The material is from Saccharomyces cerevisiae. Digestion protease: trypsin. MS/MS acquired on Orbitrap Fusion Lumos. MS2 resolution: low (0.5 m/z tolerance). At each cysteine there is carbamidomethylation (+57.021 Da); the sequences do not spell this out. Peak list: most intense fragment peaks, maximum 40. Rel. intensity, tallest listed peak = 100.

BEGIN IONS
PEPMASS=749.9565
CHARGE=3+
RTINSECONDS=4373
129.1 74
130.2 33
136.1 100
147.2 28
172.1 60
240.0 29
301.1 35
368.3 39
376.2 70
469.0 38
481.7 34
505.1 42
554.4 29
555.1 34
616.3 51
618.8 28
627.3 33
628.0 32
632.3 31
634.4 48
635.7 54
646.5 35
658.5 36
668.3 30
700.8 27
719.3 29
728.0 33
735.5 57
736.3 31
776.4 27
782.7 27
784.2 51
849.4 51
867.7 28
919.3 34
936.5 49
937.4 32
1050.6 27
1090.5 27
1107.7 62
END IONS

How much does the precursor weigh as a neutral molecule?
Result 2246.848 Da; calc: (m/z − 1.00728) × 3.

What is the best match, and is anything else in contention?
NGES[Phospho]DLS[Phospho]DYGNSNTEETKK
Confidence in the match: confident
Alternatives: none

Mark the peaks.
y1-H2O: 129.1
imm. Y: 136.1
y1: 147.2
b2: 172.1
b3: 301.1
y6 2+: 368.3
y3: 376.2
y8 2+: 469.0
y4: 505.1
y10 2+: 554.4
y5: 634.4
y11 2+: 635.7
y13-H3PO4 2+: 728.0
y6: 735.5
y6 isotope: 736.3
y7: 849.4
y8: 936.5
y8 isotope: 937.4
y9: 1050.6
y10-NH3: 1090.5
y10: 1107.7